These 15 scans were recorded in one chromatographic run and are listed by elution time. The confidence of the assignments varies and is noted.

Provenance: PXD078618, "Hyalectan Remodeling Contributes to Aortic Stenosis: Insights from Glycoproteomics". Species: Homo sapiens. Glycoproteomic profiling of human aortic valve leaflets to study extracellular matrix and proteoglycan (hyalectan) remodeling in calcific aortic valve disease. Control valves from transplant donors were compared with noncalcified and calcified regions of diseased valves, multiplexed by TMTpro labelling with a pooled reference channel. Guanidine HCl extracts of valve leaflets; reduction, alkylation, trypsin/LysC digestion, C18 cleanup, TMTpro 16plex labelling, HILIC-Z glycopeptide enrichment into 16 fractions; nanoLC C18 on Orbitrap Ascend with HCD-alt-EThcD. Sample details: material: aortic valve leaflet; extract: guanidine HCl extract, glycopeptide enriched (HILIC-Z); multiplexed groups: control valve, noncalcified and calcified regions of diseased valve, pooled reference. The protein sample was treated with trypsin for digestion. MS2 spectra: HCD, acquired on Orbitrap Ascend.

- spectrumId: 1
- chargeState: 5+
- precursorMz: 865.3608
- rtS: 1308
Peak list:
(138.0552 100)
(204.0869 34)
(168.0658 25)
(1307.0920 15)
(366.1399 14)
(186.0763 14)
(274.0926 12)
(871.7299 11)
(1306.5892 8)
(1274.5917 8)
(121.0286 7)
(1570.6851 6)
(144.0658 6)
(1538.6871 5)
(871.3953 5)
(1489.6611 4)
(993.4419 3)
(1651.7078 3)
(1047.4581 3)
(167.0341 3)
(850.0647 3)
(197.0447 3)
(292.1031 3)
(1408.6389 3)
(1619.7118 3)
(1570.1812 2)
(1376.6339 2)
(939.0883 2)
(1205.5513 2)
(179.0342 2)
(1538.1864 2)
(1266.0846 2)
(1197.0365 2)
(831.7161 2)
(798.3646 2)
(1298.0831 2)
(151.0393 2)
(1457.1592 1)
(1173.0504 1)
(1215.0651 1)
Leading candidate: no peptide assigned

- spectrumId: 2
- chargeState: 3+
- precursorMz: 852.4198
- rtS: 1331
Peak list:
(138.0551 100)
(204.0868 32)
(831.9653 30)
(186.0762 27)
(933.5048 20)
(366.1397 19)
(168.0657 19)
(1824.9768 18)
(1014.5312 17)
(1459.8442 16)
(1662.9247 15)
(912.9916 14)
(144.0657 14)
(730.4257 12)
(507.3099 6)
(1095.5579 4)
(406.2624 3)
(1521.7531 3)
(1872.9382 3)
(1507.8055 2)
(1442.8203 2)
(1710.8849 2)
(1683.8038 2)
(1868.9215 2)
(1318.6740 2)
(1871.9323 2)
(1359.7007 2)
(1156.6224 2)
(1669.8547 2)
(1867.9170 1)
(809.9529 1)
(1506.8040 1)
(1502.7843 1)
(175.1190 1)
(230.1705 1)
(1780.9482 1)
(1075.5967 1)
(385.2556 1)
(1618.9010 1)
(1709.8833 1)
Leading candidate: [TMTpro]-TTPPTTATPIR and O-linked sugar of composition HexNAc3Hex3 (+1095.397 Da), position not fixed by the fragments (confidence 0.90)
Fragment annotation: 138.0551 is HexNAc fragment oxonium, 204.0868 is HexNAc oxonium, 831.9653 is Y1++, 186.0762 is HexNAc-H2O oxonium, 366.1397 is HexHexNAc oxonium, 168.0657 is HexNAc-2H2O oxonium, 1459.8442 is Y0+, 1662.9247 is Y1+, 144.0657 is HexNAc fragment oxonium, 730.4257 is Y0++, 507.3099 is b2+, 406.2624 is b1+, 175.1190 is y1+, 1075.5967 is b8+, 385.2556 is y3+

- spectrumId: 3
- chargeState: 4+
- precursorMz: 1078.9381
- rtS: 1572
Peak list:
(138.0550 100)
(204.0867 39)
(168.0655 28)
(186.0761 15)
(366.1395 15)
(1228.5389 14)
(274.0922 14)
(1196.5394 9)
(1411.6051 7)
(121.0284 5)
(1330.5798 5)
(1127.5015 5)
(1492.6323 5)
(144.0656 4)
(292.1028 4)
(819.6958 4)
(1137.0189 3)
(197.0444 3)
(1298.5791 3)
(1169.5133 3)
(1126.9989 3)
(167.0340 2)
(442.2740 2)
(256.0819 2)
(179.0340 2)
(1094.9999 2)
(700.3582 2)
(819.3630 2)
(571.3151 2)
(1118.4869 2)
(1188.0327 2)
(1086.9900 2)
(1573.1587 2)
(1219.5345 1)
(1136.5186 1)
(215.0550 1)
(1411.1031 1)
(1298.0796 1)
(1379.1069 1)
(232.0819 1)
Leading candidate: [TMTpro]-HEEGHM[Oxidation]LNC[Carbamidomethyl]TC[Carbamidomethyl]FGQGR plus an N-glycan near 2060 Da; its composition is open (confidence 0.90)
Fragment annotation: 138.0550 is HexNAc fragment oxonium, 204.0867 is HexNAc oxonium, 168.0655 is HexNAc-2H2O oxonium, 186.0761 is HexNAc-H2O oxonium, 366.1395 is HexHexNAc oxonium, 1228.5389 is Y1++, 274.0922 is NeuAc-H2O oxonium, 1411.6051 is b9-NH3+, 1127.5015 is Y0++ isotope, 144.0656 is HexNAc fragment oxonium, 292.1028 is NeuAc oxonium, 819.6958 is Y1+++ isotope, 1126.9989 is Y0++, 442.2740 is b1+, 700.3582 is b3+, 819.3630 is Y1+++, 571.3151 is b2+, 1573.1587 is Y5++, 1411.1031 is Y3++

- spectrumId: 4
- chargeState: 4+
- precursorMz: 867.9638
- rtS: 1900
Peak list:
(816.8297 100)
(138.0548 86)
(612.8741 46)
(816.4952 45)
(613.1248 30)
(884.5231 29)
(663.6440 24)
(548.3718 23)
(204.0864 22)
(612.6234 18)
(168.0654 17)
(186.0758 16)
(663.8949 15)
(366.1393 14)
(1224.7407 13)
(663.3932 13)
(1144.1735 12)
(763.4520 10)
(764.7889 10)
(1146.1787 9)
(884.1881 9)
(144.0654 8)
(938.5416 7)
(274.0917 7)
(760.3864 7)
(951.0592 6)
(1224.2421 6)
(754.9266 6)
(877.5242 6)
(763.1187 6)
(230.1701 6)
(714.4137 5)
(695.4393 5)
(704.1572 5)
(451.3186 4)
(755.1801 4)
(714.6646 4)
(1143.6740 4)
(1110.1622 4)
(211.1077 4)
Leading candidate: unassigned

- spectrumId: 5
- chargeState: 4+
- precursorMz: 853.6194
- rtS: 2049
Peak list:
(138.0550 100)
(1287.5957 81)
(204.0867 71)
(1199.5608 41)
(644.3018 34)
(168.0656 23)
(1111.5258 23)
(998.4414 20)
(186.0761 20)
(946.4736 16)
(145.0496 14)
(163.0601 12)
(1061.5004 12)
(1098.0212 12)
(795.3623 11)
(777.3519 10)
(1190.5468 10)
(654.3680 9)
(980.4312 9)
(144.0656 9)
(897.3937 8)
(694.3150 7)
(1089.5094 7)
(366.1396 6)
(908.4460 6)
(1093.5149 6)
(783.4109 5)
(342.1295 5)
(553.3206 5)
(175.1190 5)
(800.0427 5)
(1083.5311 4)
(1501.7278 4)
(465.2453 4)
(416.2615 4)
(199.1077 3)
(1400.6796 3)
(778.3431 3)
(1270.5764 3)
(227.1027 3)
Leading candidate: [TMTpro]-C[Carbamidomethyl]N[Glycan:HexNAc2Hex5]DTIPEDYETHQLR (confidence 0.90)
PTMs: a TMTpro tag on the N-terminus, carbamidomethylation on C1 and an N-glycan of composition HexNAc2Hex5 on N2
Precursor error: -0.9 ppm
Explained intensity: 84%
Fragment annotation: 138.0550 is HexNAc fragment oxonium, 1287.5957 is y10+, 204.0867 is HexNAc oxonium, 1199.5608 is Y1++, 644.3018 is y10++, 168.0656 is HexNAc-2H2O oxonium, 186.0761 is HexNAc-H2O oxonium, 946.4736 is y7+, 1061.5004 is y8+, 1098.0212 is Y0++, 795.3623 is b4+, 777.3519 is b4-H2O+, 1190.5468 is y9+, 654.3680 is y5+, 144.0656 is HexNAc fragment oxonium, 694.3150 is b3+, 366.1396 is HexHexNAc oxonium, 908.4460 is b5+, 783.4109 is y6+, 342.1295 is internal PED, 553.3206 is y4+, 175.1190 is y1+, 800.0427 is Y1+++, 1501.7278 is y12+, 465.2453 is b1+, 416.2615 is y3+, 199.1077 is internal PE-CO, 1400.6796 is y11+, 778.3431 is b4-NH3+, 1270.5764 is y10-NH3+, 227.1027 is internal PE

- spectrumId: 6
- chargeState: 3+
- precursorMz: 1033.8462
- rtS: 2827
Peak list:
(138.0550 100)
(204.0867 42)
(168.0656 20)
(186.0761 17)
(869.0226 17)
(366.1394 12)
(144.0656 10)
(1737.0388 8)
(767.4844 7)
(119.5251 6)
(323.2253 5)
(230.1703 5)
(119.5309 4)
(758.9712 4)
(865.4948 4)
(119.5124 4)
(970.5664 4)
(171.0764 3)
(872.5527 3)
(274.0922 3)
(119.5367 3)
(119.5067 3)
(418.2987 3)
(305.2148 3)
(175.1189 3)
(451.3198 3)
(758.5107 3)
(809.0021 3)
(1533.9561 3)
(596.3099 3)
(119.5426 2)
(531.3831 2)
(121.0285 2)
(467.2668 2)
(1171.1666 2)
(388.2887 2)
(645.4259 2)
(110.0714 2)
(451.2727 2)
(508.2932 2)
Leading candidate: [TMTpro]-LLNINPNK[TMTpro], glycosylated (about 1566 Da of glycan, composition uncertain) (confidence 0.90)
Fragment annotation: 138.0550 is HexNAc fragment oxonium, 204.0867 is HexNAc oxonium, 168.0656 is HexNAc-2H2O oxonium, 186.0761 is HexNAc-H2O oxonium, 869.0226 is Y1++, 366.1394 is HexHexNAc oxonium, 144.0656 is HexNAc fragment oxonium, 1737.0388 is Y1+, 767.4844 is Y0++, 970.5664 is Y2++, 872.5527 is b5+, 418.2987 is b1+, 305.2148 is intact tag, 451.3198 is y1+, 758.5107 is b4+, 1533.9561 is Y0+, 531.3831 is b2+, 645.4259 is b3+

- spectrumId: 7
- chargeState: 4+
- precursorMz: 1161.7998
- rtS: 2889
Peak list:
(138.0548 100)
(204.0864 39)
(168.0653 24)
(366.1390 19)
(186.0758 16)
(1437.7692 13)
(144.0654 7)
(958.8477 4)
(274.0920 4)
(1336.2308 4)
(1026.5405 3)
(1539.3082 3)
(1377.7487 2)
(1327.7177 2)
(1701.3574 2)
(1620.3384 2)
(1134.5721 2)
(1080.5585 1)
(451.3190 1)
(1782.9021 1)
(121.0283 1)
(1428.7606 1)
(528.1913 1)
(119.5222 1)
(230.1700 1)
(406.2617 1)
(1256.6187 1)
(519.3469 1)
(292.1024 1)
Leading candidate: unassigned

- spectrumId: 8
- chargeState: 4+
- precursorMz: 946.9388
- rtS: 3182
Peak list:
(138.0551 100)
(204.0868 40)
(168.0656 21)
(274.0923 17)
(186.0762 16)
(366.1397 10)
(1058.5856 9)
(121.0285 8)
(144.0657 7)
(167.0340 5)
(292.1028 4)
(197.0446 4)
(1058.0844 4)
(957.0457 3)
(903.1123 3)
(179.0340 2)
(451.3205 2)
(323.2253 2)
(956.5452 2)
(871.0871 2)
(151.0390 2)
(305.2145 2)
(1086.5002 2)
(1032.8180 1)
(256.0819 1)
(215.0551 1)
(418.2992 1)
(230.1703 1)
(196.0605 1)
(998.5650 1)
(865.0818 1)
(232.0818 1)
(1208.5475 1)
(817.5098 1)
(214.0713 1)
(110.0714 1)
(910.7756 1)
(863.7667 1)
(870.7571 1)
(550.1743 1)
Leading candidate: [TMTpro]-LTQGIC[Carbamidomethyl]LEQN[Glycan:HexNAc3Hex6NeuAc1]K[TMTpro] (confidence 0.90)
PTMs: a TMTpro tag on the N-terminus, carbamidomethylation on C6, an N-glycan of composition HexNAc3Hex6NeuAc1 on N10 and a TMTpro tag on K11
Precursor error: +0.3 ppm
Explained intensity: 83%
Fragment annotation: 138.0551 is HexNAc fragment oxonium, 204.0868 is HexNAc oxonium, 168.0656 is HexNAc-2H2O oxonium, 274.0923 is NeuAc-H2O oxonium, 186.0762 is HexNAc-H2O oxonium, 366.1397 is HexHexNAc oxonium, 1058.5856 is Y1++ isotope, 144.0657 is HexNAc fragment oxonium, 292.1028 is NeuAc oxonium, 1058.0844 is Y1++, 957.0457 is Y0++ isotope, 451.3205 is y1+, 956.5452 is Y0++, 305.2145 is intact tag, 418.2992 is b1+, 817.5098 is b5+

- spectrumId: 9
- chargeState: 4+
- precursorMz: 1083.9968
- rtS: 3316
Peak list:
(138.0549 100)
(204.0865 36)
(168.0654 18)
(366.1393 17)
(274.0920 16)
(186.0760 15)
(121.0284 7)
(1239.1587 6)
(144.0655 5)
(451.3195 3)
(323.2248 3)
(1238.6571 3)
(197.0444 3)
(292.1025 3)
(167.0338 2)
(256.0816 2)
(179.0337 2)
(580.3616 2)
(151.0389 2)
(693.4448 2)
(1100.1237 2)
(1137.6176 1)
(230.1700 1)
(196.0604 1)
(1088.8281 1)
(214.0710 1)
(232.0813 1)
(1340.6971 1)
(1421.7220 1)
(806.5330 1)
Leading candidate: no reliable match

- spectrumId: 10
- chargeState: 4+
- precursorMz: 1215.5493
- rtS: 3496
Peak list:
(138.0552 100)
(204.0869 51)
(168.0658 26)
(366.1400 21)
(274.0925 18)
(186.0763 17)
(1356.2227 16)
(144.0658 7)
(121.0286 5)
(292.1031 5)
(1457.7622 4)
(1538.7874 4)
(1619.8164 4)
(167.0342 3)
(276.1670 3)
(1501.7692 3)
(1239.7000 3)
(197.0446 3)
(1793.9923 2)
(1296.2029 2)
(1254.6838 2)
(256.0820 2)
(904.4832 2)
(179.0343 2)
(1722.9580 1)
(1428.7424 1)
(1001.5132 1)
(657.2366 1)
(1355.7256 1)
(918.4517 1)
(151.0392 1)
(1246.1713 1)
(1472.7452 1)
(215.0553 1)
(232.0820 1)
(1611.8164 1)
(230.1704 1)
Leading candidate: [TMTpro]-K[TMTpro]VC[Carbamidomethyl]QDC[Carbamidomethyl]PLLAPLN[Glycan:HexNAc4Hex5Fuc1NeuAc2]DTR (confidence 0.90)
PTMs: a TMTpro tag on the N-terminus, a TMTpro tag on K1, carbamidomethylation on C3, carbamidomethylation on C6 and an N-glycan of composition HexNAc4Hex5Fuc1NeuAc2 on N13
Precursor error: -2.2 ppm
Explained intensity: 90%
Fragment annotation: 138.0552 is HexNAc fragment oxonium, 204.0869 is HexNAc oxonium, 168.0658 is HexNAc-2H2O oxonium, 366.1400 is HexHexNAc oxonium, 274.0925 is NeuAc-H2O oxonium, 186.0763 is HexNAc-H2O oxonium, 1356.2227 is Y1++, 144.0658 is HexNAc fragment oxonium, 292.1031 is NeuAc oxonium, 1457.7622 is Y2++, 1538.7874 is Y3++, 1619.8164 is Y4++, 276.1670 is y2+, 1239.7000 is b5+, 1793.9923 is b10+, 1254.6838 is Y0++, 904.4832 is Y1+++, 1722.9580 is b9+, 657.2366 is HexHexNAcNeuAc oxonium

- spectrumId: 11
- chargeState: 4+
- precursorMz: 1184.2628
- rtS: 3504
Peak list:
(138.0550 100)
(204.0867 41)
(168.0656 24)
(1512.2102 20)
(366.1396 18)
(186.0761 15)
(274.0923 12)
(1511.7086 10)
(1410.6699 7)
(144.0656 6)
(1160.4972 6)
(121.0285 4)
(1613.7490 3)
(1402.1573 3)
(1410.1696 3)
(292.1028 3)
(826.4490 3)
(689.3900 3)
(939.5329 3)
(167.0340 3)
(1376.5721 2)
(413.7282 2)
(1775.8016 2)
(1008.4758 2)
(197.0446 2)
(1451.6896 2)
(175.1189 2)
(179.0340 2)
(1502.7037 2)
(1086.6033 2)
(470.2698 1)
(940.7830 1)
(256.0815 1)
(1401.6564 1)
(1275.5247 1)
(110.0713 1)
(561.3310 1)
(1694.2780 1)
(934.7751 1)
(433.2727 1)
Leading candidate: no reliable match

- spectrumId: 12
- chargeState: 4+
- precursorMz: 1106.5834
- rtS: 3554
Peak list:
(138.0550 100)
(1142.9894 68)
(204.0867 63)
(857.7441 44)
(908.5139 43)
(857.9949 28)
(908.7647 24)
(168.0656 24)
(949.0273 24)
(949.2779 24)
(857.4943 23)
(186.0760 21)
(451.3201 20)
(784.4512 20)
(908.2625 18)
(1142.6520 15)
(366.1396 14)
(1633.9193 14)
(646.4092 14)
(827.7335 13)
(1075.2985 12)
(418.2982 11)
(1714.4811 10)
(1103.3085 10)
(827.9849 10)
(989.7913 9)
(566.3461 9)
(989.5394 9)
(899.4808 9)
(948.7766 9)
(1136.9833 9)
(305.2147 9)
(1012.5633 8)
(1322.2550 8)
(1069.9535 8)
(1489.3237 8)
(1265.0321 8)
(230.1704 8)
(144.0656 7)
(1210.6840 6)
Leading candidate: no reliable match

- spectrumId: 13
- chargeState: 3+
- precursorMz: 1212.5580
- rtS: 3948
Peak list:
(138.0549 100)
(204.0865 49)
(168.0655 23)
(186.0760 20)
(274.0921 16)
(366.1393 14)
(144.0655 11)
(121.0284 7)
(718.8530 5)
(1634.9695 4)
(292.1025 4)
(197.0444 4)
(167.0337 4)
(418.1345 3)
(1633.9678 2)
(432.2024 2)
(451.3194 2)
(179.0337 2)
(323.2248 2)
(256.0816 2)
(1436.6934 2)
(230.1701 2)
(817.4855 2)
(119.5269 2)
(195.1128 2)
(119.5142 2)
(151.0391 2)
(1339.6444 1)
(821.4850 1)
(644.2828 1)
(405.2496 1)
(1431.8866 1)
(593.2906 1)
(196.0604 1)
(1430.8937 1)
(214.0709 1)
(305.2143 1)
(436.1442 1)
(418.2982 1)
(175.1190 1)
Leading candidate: unknown

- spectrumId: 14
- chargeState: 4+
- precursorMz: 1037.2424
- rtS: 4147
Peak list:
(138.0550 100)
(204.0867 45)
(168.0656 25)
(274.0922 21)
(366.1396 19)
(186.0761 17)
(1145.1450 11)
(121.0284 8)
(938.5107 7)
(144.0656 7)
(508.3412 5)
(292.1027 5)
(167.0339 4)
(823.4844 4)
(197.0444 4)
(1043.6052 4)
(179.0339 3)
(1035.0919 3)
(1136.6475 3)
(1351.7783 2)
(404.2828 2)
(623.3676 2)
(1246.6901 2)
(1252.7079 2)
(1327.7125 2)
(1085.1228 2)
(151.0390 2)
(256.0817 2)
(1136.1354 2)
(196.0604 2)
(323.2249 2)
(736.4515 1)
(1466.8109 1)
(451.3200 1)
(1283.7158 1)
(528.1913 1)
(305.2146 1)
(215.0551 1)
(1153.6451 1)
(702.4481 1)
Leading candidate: not identified

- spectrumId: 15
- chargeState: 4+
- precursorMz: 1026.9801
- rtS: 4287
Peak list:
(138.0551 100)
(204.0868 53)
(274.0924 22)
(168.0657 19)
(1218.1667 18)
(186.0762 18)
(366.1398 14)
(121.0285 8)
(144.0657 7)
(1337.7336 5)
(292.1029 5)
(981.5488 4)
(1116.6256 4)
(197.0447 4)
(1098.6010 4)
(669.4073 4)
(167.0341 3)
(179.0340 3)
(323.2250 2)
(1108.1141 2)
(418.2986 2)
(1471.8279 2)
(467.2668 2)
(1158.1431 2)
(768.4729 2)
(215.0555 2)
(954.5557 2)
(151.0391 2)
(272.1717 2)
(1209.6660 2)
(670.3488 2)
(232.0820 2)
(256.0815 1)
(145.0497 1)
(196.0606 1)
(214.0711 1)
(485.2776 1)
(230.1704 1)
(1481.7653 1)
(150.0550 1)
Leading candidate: [TMTpro]-LN[Glycan:HexNAc3Hex6NeuAc1]YSLPTGQWVGVQLPR (confidence 0.90)
PTMs: a TMTpro tag on the N-terminus and an N-glycan of composition HexNAc3Hex6NeuAc1 on N2
Precursor error: +0.5 ppm
Explained intensity: 84%
Fragment annotation: 138.0551 is HexNAc fragment oxonium, 204.0868 is HexNAc oxonium, 274.0924 is NeuAc-H2O oxonium, 168.0657 is HexNAc-2H2O oxonium, 1218.1667 is Y1++, 186.0762 is HexNAc-H2O oxonium, 366.1398 is HexHexNAc oxonium, 144.0657 is HexNAc fragment oxonium, 1337.7336 is y12+, 292.1029 is NeuAc oxonium, 1116.6256 is Y0++, 669.4073 is y6+, 418.2986 is b1+, 768.4729 is y7+, 954.5557 is y8+, 272.1717 is y2+, 1481.7653 is Y4++